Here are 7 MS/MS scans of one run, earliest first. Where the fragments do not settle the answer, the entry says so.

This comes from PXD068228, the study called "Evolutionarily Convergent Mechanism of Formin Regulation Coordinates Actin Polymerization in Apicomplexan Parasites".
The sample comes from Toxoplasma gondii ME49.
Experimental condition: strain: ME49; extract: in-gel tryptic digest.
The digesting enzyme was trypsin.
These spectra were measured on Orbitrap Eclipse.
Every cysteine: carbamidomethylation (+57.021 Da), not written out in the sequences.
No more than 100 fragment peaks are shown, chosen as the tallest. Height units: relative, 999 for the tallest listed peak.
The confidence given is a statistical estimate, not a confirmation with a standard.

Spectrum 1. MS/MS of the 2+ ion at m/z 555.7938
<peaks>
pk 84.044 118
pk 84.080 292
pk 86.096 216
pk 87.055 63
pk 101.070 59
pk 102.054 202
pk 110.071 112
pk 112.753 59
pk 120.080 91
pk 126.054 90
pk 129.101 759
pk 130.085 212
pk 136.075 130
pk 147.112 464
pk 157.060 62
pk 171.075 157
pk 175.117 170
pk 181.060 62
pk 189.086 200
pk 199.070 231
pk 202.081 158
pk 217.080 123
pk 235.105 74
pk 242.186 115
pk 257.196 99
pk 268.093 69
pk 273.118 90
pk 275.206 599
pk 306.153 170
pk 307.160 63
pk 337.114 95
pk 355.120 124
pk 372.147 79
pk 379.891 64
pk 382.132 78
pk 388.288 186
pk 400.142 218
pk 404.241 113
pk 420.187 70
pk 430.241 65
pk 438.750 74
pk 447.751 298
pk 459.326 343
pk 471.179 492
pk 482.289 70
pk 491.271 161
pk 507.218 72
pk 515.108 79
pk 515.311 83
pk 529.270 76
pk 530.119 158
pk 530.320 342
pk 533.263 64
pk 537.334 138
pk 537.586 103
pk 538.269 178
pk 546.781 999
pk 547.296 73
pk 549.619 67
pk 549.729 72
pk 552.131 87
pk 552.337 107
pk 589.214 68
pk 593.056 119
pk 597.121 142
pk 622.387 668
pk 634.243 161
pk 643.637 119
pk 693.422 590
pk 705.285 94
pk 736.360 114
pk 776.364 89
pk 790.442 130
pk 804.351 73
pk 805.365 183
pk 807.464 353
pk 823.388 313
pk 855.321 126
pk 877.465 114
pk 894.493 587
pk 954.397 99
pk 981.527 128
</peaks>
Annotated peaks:
mz,ion
147.112,y1
275.206,y2
388.288,y3
459.326,y4
622.387,y5
693.422,y6
807.464,y7
404.241,y7^2
894.493,y8
447.751,y8^2
981.527,y9
491.271,y9^2
217.080,b2
129.101,y1-H2O
130.085,y1-NH3
257.196,y2-H2O
790.442,y7-NH3
877.465,y8-NH3
438.750,y8-H2O^2
199.070,b2-H2O
400.142,b4-H2O
471.179,b5-H2O
634.243,b6-H2O
705.285,b7-H2O
102.054,a1
189.086,a2
546.781,prec-H2O^2
202.081,internal SN
235.105,internal AY
242.186,internal IK
273.118,internal SNA
420.187,internal NAYA
84.044,E-H2O immonium
84.080,K-NH3 immonium
86.096,L/I immonium
87.055,N immonium
136.075,Y immonium
Best candidate: ESSNAYAIKK
Match confidence: secure
Alternative assignments: -
PTMs: none; Calculated mass: 1109.5717 Da; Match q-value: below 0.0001; From protein: Ribosomal protein RPS5 (RPS5, A0A125YNF9); Observed mass: 1109.573 Da

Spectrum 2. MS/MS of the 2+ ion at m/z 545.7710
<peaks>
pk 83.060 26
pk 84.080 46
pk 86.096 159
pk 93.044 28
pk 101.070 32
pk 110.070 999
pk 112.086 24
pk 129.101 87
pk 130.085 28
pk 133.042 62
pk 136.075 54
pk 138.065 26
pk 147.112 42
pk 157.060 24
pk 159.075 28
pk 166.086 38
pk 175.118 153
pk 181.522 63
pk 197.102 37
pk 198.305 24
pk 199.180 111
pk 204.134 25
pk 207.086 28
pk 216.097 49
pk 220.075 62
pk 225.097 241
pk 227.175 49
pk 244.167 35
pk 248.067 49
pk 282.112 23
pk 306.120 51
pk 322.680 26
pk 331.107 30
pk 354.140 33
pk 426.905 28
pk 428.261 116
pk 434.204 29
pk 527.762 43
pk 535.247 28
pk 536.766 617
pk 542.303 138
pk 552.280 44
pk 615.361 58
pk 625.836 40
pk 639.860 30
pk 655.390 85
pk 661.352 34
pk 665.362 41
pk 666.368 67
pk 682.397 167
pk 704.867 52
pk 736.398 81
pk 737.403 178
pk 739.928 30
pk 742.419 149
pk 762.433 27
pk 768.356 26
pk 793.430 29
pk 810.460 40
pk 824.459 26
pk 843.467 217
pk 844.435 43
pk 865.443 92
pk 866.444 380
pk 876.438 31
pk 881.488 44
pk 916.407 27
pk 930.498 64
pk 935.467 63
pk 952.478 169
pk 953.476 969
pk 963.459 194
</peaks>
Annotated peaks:
mz,ion
175.118,y1
428.261,y4
542.303,y5
655.390,y6
742.419,y7
843.467,y8
930.498,y9
248.067,b2
331.107,b3-H2O
133.042,a1
220.075,a2
536.766,prec-H2O^2
86.096,L/I immonium
112.086,R-NH3 immonium
Best candidate: CSTSINPVGR
Match confidence: secure
Alternative assignments: -
PTMs: only the fixed ones; Calculated mass: 1089.5237 Da; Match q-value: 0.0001; From protein: Uncharacterized protein (TGME49_258090, S8GBZ2); Observed mass: 1089.527 Da
Likely interfering peptide: HSEALTFER/2 at m/z 545.27, with b2 225.097, b3 354.140, y4 552.280, y5 665.362, y6 736.398, y7 865.443, y8 952.478

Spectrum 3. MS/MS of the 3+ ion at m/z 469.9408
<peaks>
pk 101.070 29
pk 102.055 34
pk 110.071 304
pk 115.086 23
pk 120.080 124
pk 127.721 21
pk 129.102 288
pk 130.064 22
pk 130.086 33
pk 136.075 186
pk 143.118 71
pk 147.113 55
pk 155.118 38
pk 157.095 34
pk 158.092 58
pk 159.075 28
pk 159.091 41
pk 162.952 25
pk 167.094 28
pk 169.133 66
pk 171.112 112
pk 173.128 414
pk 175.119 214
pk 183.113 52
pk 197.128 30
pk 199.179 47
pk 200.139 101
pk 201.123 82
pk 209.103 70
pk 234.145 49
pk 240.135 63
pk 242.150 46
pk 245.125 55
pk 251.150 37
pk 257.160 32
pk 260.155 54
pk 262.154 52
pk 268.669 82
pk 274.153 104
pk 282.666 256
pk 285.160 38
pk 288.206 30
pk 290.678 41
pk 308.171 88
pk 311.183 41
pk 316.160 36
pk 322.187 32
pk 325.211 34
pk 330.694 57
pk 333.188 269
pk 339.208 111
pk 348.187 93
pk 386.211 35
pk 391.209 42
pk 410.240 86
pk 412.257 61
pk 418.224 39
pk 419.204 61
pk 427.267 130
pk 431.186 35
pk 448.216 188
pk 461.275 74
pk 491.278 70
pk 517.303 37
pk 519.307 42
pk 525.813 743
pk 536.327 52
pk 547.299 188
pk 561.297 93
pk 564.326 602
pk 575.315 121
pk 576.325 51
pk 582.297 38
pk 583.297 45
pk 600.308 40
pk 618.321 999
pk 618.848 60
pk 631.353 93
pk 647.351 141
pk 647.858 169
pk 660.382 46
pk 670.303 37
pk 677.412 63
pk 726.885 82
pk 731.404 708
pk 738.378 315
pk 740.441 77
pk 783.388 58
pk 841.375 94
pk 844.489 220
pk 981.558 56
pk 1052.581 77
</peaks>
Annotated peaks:
mz,ion
175.119,y1
262.154,y2
333.188,y3
448.216,y4
561.297,y5
618.321,y6
731.404,y7
844.489,y8
981.558,y9
491.278,y9^2
1052.581,y10
576.325,y11^2
257.160,b2
427.267,b4
564.326,b5
282.666,b5^2
677.412,b6
339.208,b6^2
158.092,y1-NH3
245.125,y2-NH3
316.160,y3-NH3
431.186,y4-NH3
600.308,y6-H2O
631.353,y12-H2O^2
240.135,b2-NH3
120.080,b2-H2O^2
410.240,b4-NH3
547.299,b5-NH3
274.153,b5-NH3^2
660.382,b6-NH3
330.694,b6-NH3^2
536.327,a5
143.118,internal VA-CO
159.075,internal AS
171.112,internal VA
209.103,internal AH
251.150,internal HL
308.171,internal VAH
322.187,internal AHL
101.070,Q immonium
110.071,H immonium
Best candidate: KQVAHLLGLDASR
Match confidence: secure
Alternative assignments: -
PTMs: none; Calculated mass: 1406.7994 Da; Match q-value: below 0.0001; From protein: cysteine desulfurase (TGME49_211090, A0A125YX27); Observed mass: 1406.801 Da

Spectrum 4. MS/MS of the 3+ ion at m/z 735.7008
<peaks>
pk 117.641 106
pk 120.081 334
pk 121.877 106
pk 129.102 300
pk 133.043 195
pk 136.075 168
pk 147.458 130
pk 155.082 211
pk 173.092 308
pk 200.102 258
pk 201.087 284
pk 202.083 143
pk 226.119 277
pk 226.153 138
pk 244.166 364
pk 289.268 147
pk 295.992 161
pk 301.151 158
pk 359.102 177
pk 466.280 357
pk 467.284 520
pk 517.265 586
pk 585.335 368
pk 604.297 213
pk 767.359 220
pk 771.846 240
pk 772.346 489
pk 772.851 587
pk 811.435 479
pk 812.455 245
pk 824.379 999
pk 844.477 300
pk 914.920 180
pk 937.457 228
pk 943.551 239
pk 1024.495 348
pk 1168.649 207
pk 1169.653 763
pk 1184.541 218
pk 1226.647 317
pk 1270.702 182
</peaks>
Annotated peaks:
mz,ion
517.265,y5
604.297,y6
767.359,y7
824.379,y8
937.457,y9
1024.495,y10
1184.541,y11
201.087,b2
811.435,b9
129.102,y1-H2O
173.092,a2
226.119,internal PAG
133.043,C(cam) immonium
136.075,Y immonium
Best candidate: AESVAKPAGPICSLGYSPGSEK
Match confidence: probable
Alternative assignments: -
PTMs: only the fixed ones; Calculated mass: 2204.0783 Da; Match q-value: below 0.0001; From protein: SAG-related sequence SRS44 (SRS44, S8EZL1); Observed mass: 2204.081 Da

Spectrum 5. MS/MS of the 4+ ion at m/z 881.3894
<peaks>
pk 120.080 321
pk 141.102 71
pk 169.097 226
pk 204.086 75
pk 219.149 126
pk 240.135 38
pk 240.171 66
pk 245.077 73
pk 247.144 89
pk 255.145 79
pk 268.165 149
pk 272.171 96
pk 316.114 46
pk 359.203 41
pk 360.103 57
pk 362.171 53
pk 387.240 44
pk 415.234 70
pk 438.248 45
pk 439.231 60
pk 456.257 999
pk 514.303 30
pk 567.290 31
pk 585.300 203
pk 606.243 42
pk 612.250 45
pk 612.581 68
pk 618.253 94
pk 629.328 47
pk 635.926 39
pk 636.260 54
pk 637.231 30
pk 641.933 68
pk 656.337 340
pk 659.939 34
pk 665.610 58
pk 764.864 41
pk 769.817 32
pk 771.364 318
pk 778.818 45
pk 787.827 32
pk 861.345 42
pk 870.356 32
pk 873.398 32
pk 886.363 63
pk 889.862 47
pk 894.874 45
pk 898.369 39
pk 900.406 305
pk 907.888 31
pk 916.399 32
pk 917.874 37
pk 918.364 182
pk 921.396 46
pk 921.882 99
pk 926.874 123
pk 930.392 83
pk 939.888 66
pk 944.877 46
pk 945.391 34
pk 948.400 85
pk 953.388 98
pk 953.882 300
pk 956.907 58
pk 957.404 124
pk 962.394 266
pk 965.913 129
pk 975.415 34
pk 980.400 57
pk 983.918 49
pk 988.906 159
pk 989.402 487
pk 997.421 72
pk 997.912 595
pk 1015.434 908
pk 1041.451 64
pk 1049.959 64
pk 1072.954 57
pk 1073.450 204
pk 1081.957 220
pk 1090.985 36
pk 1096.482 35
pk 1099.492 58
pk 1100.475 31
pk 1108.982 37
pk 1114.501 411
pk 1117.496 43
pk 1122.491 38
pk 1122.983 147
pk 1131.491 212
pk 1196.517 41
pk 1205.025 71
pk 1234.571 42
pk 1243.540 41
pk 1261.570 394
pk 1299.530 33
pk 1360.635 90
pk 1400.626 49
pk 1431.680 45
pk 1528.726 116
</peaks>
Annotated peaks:
mz,ion
272.171,y2
359.203,y3
456.257,y4
585.300,y5
656.337,y6
771.364,y7
900.406,y8
1015.434,y9
1114.501,y10
1261.570,y11
1360.635,y12
1431.680,y13
1528.726,y14
764.864,y14^2
898.369,b17^2
926.874,b18^2
618.253,b18^3
962.394,b19^2
641.933,b19^3
997.912,b20^2
665.610,b20^3
1081.957,b22^2
1131.491,b23^2
1205.025,b24^2
255.145,y2-NH3
438.248,y4-H2O
439.231,y4-NH3
567.290,y5-H2O
997.421,y9-H2O
1096.482,y10-H2O
637.231,b6-NH3
1299.530,b12-NH3
787.827,b15-NH3^2
861.345,b16-NH3^2
917.874,b18-H2O^2
918.364,b18-NH3^2
953.388,b19-H2O^2
953.882,b19-NH3^2
988.906,b20-H2O^2
989.402,b20-NH3^2
1072.954,b22-H2O^2
1073.450,b22-NH3^2
1122.491,b23-H2O^2
1122.983,b23-NH3^2
1196.517,b24-NH3^2
141.102,internal AP-CO
169.097,internal AP
219.149,internal VF-CO
240.135,internal AAP
245.077,internal DE
247.144,internal VF
268.165,internal PAV
316.114,internal EDA
360.103,internal DED
362.171,internal FVD
415.234,internal PAVF
514.303,internal PAVFV
629.328,internal PAVFVD
120.080,F immonium
Best candidate: QGTGYM[+15.9949]VGHHTMSSTM[+15.9949]GGAAPAVFVDEDAEPSPR
Match confidence: uncertain
Alternative assignments: QGTGYM[+15.9949]VGHHTM[+15.9949]SSTMGGAAPAVFVDEDAEPSPR, outside chance
From protein: Multi-pass transmembrane protein (TGME49_219270, A0A125YRY4); Observed mass: 3521.528 Da

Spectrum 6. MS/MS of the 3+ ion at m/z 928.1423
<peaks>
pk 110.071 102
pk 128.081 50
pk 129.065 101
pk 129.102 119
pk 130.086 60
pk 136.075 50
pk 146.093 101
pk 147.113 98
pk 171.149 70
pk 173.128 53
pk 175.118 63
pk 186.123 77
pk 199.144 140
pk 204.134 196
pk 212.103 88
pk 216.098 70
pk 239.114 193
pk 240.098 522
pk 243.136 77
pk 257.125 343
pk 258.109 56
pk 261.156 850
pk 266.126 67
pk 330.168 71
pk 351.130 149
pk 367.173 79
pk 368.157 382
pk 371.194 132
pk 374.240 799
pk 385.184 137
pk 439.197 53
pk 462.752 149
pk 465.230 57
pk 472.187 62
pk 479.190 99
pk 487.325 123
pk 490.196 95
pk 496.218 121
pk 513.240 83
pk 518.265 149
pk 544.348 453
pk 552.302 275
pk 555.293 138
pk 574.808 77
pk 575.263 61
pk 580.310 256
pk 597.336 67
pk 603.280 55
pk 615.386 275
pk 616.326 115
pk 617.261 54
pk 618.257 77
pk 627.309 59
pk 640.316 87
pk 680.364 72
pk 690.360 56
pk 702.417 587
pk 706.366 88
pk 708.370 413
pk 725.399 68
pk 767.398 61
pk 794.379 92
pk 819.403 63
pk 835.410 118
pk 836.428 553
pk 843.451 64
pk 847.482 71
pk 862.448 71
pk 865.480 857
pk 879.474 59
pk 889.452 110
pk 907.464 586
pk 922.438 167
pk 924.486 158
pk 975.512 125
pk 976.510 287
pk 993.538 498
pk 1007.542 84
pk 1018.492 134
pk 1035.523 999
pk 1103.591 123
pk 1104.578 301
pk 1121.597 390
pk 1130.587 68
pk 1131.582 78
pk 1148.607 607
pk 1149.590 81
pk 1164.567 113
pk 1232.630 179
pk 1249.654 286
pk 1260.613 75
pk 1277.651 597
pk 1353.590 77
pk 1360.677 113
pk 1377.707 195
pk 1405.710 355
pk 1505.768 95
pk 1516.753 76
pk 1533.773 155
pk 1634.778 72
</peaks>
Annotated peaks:
mz,ion
147.113,y1
204.134,y2
261.156,y3
374.240,y4
487.325,y5
544.348,y6
615.386,y7
702.417,y8
865.480,y9
993.538,y10
1121.597,y11
1249.654,y12
1377.707,y13
1505.768,y14
330.168,b3
580.310,b5
708.370,b6
836.428,b7
907.464,b8
1035.523,b9
518.265,b9^2
1148.607,b10
574.808,b10^2
1277.651,b11
1405.710,b12
1533.773,b13
129.102,y1-H2O
130.086,y1-NH3
186.123,y2-H2O
976.510,y10-NH3
1103.591,y11-H2O
1104.578,y11-NH3
552.302,y11-H2O^2
1232.630,y12-NH3
616.326,y12-H2O^2
1360.677,y13-NH3
690.360,b6-H2O
819.403,b7-NH3
889.452,b8-H2O
1018.492,b9-NH3
1130.587,b10-H2O
1131.582,b10-NH3
1260.613,b11-NH3
1516.753,b13-NH3
173.128,a2
879.474,a8
129.065,internal AG
216.098,internal SAG
240.098,internal EQ-H2O
243.136,internal EL
257.125,internal QQ
258.109,internal EQ
266.126,internal HQ
371.194,internal QLE
385.184,internal QQQ
513.240,internal QQQQ
110.071,H immonium
136.075,Y immonium
Best candidate: LSELHQQAQLEQQQQQYSAGILGGK
Match confidence: secure
Alternative assignments: -
PTMs: none; Calculated mass: 2781.4046 Da; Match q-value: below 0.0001; From protein: MIF4G domain-containing protein (TGME49_269180, S8GIM9); Observed mass: 2781.405 Da

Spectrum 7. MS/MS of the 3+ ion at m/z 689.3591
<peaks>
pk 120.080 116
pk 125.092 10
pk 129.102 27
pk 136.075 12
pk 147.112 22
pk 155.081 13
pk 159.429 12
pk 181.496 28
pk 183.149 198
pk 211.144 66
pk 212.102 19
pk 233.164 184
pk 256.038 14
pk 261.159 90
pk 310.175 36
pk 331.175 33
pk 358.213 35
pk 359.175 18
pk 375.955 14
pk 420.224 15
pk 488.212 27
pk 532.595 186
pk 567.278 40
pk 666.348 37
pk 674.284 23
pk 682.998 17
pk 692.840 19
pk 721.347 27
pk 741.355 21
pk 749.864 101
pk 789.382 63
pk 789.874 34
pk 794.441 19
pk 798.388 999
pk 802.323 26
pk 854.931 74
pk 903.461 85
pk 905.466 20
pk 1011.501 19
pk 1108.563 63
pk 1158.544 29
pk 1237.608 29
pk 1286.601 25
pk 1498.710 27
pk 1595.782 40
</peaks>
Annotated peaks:
mz,ion
147.112,y1
310.175,y2
567.278,y4
666.348,y5
794.441,y6
1108.563,y9
1237.608,y10
692.840,y11^2
721.347,y12^2
1498.710,y13
749.864,y13^2
1595.782,y14
798.388,y14^2
854.931,y15^2
903.461,y16^2
261.159,b2
358.213,b3
129.102,y1-H2O
420.224,y3-H2O
905.466,y7-NH3
741.355,y13-NH3^2
789.382,y14-H2O^2
789.874,y14-NH3^2
233.164,a2
155.081,internal PG
183.149,internal PL-CO
211.144,internal PL
212.102,internal PGG
488.212,internal PGGFE
120.080,F immonium
136.075,Y immonium
Best candidate: IFPLPGGFEGEQKVEQYK
Match confidence: secure
Alternative assignments: -
PTMs: none; Calculated mass: 2065.0520 Da; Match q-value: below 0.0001; From protein: Rhoptry kinase family protein ROP40 (Incomplete catalytic triad) (ROP40, S8G8N6); Observed mass: 2065.055 Da